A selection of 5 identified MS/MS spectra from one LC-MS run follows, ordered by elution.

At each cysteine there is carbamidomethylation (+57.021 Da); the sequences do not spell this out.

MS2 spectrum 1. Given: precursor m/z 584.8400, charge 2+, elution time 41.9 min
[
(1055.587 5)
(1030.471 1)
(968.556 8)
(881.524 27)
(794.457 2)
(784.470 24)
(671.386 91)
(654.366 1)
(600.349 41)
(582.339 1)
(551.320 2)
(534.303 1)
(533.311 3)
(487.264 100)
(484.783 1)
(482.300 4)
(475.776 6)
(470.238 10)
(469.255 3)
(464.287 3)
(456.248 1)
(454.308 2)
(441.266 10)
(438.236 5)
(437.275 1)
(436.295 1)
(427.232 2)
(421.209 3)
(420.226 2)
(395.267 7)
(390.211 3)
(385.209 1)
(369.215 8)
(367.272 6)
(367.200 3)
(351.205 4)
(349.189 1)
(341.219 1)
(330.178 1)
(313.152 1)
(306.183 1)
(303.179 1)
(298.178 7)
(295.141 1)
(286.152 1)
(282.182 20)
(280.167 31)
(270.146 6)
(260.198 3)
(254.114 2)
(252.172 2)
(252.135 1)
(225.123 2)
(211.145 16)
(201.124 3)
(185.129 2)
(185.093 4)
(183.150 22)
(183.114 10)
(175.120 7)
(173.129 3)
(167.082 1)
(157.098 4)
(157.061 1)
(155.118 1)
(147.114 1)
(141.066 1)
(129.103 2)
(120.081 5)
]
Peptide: LSSPLALPSQR (prob. 0.99)
Mods: none; Bonds covered: 10 of 10; Neutral mass: 1167.665 Da; Order not fixed by the main ion series: none
Ion assignments:
y1: 175.120
y2: 303.179
y3: 390.211
y4: 487.264
y5: 600.349
y6: 671.386
y7: 784.470
y8: 881.524
y8(2+): 441.266
y9: 968.556
y9(2+): 484.783
y10: 1055.587
b2: 201.124
b4: 385.209
y2-17: 286.152
y4-18: 469.255
y4-17: 470.238
y5-18: 582.339
y6-17: 654.366
y9-18(2+): 475.776
b2-18: 183.114
b3-18: 270.146
b4-18: 367.200
b6-18: 551.320
a2: 173.129
internal SP-28: 157.098
internal SP-18: 167.082
internal PL-28: 183.150
internal SP: 185.093
internal LA: 185.129
internal PL: 211.145
internal SPL-18: 280.167
internal PLA: 282.182
internal PSQ-18: 295.141
internal SPL: 298.178
internal PSQ: 313.152
internal SPLA: 369.215
internal PLAL: 395.267

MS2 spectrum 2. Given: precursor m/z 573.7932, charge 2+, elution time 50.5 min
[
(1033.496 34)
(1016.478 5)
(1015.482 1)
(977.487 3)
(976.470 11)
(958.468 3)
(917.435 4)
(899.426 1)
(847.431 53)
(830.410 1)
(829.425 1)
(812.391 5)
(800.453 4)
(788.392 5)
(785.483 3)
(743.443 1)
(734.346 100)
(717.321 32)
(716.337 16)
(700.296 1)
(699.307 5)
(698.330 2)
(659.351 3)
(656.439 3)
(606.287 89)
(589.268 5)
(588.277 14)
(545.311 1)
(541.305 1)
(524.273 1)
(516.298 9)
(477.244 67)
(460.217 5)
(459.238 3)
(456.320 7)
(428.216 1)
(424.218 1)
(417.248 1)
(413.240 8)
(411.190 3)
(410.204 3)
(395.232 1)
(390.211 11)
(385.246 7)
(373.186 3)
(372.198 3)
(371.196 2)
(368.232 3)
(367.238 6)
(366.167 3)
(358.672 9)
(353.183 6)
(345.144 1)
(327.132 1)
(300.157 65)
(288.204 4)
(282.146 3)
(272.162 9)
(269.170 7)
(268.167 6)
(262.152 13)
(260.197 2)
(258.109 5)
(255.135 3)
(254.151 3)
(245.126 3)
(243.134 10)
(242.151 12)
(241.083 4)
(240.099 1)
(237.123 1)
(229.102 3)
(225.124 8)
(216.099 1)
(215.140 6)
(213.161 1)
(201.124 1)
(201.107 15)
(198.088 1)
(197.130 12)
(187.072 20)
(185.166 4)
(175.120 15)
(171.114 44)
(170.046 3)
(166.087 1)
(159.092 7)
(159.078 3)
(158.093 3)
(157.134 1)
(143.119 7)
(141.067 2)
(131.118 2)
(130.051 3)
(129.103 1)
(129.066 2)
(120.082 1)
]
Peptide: LGELQESQSR (prob. 0.99)
Mods: none; Bonds covered: 9 of 9; Neutral mass: 1145.572 Da; Order not fixed by the main ion series: none
Ion assignments:
y1: 175.120
y2: 262.152
y3: 390.211
y4: 477.244
y5: 606.287
y6: 734.346
y7: 847.431
y7(2+): 424.218
y8: 976.470
y9: 1033.496
b2: 171.114
b3: 300.157
b4: 413.240
b5: 541.305
y1-17: 158.093
y2-17: 245.126
y3-18: 372.198
y3-17: 373.186
y4-18: 459.238
y4-17: 460.217
y5-18: 588.277
y6-18: 716.337
y6-17: 717.321
y6-18(2+): 358.672
y7-18: 829.425
y7-17: 830.410
y8-18: 958.468
y9-18: 1015.482
y9-17: 1016.478
b3-18: 282.146
b4-18: 395.232
b5-17: 524.273
a2: 143.119
a3: 272.162
a4: 385.246
internal GE-28: 159.078
internal GE: 187.072
internal SQ-18: 198.088
internal EL-28: 215.140
internal SQ: 216.099
internal EL-18: 225.124
internal QE-18: 240.099
internal LQ: 242.151
internal EL: 243.134
internal QE: 258.109
internal QES-18: 327.132
internal QES: 345.144
internal ELQ-18: 353.183
internal ELQ: 371.196
internal GELQ: 428.216

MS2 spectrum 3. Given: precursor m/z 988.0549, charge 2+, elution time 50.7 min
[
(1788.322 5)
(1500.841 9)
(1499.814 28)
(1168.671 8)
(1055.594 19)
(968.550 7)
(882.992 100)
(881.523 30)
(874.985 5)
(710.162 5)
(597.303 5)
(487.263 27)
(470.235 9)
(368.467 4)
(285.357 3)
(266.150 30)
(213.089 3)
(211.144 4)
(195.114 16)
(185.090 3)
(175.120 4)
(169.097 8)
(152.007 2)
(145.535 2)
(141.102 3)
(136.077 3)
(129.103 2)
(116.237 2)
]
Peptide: PLPPAPAYLSSPLALPSQR (prob. 0.90)
Mods: none; Bonds covered: 8 of 18; Neutral mass: 1974.095 Da; Order not fixed by the main ion series: P1-L2, P3-A5, P6-Y8, P12-L15, P16-Q18
Ion assignments:
y1: 175.120
y4: 487.263
y8: 881.523
y9: 968.550
y10: 1055.594
y11: 1168.671
y14: 1499.814
y17(2+): 882.992
b2: 211.144
y4-17: 470.235
internal PA-28: 141.102
internal PA: 169.097
internal PP: 195.114
internal PPA: 266.150
internal PPAPAY: 597.303
Imm-Y: 136.077

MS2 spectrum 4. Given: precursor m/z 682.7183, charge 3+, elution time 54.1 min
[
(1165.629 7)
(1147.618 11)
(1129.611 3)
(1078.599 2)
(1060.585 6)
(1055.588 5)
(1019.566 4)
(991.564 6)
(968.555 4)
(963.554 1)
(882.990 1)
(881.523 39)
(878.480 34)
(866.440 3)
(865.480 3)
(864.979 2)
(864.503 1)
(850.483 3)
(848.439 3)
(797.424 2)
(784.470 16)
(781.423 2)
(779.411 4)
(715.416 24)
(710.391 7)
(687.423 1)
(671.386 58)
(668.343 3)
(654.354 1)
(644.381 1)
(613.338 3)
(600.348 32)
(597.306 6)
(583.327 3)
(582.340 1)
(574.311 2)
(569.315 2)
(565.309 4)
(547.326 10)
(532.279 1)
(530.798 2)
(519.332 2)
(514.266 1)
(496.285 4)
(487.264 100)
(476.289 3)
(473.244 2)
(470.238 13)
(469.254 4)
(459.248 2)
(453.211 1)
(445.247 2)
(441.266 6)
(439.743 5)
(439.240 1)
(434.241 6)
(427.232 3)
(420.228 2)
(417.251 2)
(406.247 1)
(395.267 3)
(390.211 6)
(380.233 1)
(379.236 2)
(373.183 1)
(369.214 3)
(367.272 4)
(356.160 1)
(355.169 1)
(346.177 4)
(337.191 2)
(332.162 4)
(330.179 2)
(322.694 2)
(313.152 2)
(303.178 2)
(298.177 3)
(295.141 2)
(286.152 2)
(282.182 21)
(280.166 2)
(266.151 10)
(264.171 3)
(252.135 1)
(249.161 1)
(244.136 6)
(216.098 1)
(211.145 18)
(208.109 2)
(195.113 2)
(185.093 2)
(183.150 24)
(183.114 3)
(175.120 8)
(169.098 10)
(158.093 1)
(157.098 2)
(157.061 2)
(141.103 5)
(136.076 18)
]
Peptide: APLPPAPAYLSSPLALPSQR (prob. 0.99)
Mods: none; Bonds covered: 18 of 19; Neutral mass: 2045.133 Da; Order not fixed by the main ion series: A1-P2
Ion assignments:
y1: 175.120
y2: 303.178
y3: 390.211
y4: 487.264
y4(2+): 244.136
y5: 600.348
y6: 671.386
y7: 784.470
y8: 881.523
y8(2+): 441.266
y9: 968.555
y10: 1055.588
y17(2+): 882.990
b2: 169.098
b3: 282.182
b4: 379.236
b5: 476.289
b6: 547.326
b7: 644.381
b8: 715.416
b9: 878.480
b10: 991.564
b11: 1078.599
b12: 1165.629
y1-17: 158.093
y2-17: 286.152
y3-17: 373.183
y4-18: 469.254
y4-17: 470.238
y5-18: 582.340
y5-17: 583.327
y6-17: 654.354
y8-17: 864.503
b3-18: 264.171
b11-18: 1060.585
b12-18: 1147.618
a2: 141.103
a6: 519.332
a8: 687.423
a9: 850.483
internal SP-28: 157.098
internal PL-28: 183.150
internal SP: 185.093
internal PP: 195.113
internal PL: 211.145
internal SQ: 216.098
internal PPA: 266.151
internal SPL-18: 280.166
internal PSQ-18: 295.141
internal SPL: 298.177
internal PSQ: 313.152
internal PAY: 332.162
internal PAPA: 337.191
internal SPLA: 369.214
internal PLAL: 395.267
internal PPAPA: 434.241
internal PAYL: 445.247
internal PAYLS: 532.279
internal PPAPAY: 597.306
internal PAPAYL: 613.338
Imm-Y: 136.076

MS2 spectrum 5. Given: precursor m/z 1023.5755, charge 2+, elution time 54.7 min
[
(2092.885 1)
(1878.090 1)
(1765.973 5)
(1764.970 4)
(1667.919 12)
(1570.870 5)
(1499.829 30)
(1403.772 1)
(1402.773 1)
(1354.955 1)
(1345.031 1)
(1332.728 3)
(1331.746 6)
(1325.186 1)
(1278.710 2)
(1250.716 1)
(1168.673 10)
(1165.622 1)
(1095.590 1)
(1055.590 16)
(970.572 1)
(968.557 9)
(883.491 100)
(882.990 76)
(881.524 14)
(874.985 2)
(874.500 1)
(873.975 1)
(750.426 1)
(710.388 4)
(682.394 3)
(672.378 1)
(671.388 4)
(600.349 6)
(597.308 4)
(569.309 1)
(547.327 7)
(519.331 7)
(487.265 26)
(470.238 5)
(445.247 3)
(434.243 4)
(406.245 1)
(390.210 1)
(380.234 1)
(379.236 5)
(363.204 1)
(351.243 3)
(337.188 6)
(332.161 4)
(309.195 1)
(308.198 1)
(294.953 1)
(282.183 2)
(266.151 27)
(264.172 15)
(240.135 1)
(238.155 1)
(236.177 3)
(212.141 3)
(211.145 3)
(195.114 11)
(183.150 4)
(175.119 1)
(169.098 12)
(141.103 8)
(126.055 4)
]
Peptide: APLPPAPAYLSSPLALPSQR (prob. 0.99)
Mods: none; Bonds covered: 16 of 19; Neutral mass: 2045.136 Da; Order not fixed by the main ion series: A1-P2, P13-L14, S18-Q19
Ion assignments:
y1: 175.119
y3: 390.210
y4: 487.265
y5: 600.349
y6: 671.388
y8: 881.524
y9: 968.557
y10: 1055.590
y11: 1168.673
y12: 1331.746
y13: 1402.773
y14: 1499.829
y15: 1570.870
y16: 1667.919
y17: 1764.970
y17(2+): 882.990
b2: 169.098
b3: 282.183
b4: 379.236
b6: 547.327
b12: 1165.622
y4-17: 470.238
b3-18: 264.172
a2: 141.103
a4: 351.243
a6: 519.331
internal PL-28: 183.150
internal PP: 195.114
internal PL: 211.145
internal APA: 240.135
internal PPA: 266.151
internal PLP: 308.198
internal PAY: 332.161
internal PAPA: 337.188
internal PPAP: 363.204
internal PPAPA: 434.243
internal PAYL: 445.247
internal PPAPAY: 597.308
y17(2+)+i: 883.491
y13+i: 1403.772
y17+i: 1765.973

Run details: The biological source of the sample is Homo sapiens. MS/MS fragmentation: HCD.